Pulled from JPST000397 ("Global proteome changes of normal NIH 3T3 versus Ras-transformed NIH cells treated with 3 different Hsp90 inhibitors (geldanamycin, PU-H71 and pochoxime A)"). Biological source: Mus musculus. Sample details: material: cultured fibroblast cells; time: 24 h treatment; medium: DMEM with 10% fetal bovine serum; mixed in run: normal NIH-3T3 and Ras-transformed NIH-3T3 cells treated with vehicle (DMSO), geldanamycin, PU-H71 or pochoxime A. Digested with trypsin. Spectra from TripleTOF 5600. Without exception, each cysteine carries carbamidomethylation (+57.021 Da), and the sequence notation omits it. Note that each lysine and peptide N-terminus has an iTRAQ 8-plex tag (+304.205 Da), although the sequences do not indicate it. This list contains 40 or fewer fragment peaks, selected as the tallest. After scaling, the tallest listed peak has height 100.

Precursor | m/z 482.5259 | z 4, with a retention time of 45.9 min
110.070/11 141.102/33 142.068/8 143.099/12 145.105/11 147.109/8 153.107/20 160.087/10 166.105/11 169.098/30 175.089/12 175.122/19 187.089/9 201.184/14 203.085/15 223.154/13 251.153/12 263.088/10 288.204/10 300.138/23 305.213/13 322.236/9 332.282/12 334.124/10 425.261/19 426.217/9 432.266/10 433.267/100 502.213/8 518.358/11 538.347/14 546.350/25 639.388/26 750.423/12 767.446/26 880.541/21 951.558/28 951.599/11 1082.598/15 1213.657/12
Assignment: QLPAMMALQTLHLR (confident)
PTMs: only the fixed ones; Molecular formula: C78[13C]7H147N24[15N]O21S2; Monoisotopic mass: 1926.0850 Da; Mass error: -5.4 ppm; Explained intensity: 66%; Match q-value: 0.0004; Protein match: Protein flightless-1 homolog (Flii, Q9JJ28); Residues whose order the peaks leave open: P3-A4
Peak assignments:
| m/z | ion |
|---|---|
| 175.122 | y1 |
| 288.204 | y2 |
| 425.261 | y3 |
| 538.347 | y4 |
| 639.388 | y5 |
| 767.446 | y6 |
| 880.541 | y7 |
| 951.558 | y8 |
| 1082.598 | y9 |
| 1213.657 | y10 |
| 433.267 | b1 |
| 546.350 | b2 |
| 750.423 | y6-NH3 |
| 432.266 | y7-NH3²⁺ |
| 518.358 | a2 |
| 175.089 | int. AM-CO |
| 203.085 | int. AM |
| 263.088 | int. MM |
| 300.138 | int. PAM |
| 334.124 | int. AMM |
| 502.213 | int. PAMMA |
| 110.070 | imm H |
| 305.213 | whole tag |